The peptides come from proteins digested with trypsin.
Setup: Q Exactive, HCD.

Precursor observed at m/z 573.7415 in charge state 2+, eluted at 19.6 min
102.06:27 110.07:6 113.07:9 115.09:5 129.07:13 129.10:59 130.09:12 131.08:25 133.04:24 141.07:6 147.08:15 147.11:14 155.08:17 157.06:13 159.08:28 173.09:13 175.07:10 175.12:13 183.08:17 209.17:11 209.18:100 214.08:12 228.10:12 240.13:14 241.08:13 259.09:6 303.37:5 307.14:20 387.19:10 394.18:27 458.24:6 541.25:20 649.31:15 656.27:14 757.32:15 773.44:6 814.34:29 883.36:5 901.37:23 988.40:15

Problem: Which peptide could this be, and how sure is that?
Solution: ASSSGTDFSC[+57.0215]K
How sure: 99%

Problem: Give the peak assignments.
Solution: y(1)-H2O at 129.10; y(1)-NH3 at 130.09; a(2) at 131.08; C(cam) immonium at 133.04; b(2)-H2O at 141.07; y(1) at 147.11; b(2) at 159.08; b(3)-H2O at 228.10; y(2) at 307.14; y(3) at 394.18; y(4) at 541.25; y(5) at 656.27; y(6) at 757.32; y(7) at 814.34; y(8)-H2O at 883.36; y(8) at 901.37; y(9) at 988.40

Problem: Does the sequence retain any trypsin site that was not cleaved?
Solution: No.

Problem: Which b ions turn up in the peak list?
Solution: b2.

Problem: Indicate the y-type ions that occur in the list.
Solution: y1, y2, y3, y4, y5, y6, y7, y8 and y9.

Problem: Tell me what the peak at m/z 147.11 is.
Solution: At m/z 147.11 the ion is y(1), which denotes the last residue (K), charge 1+.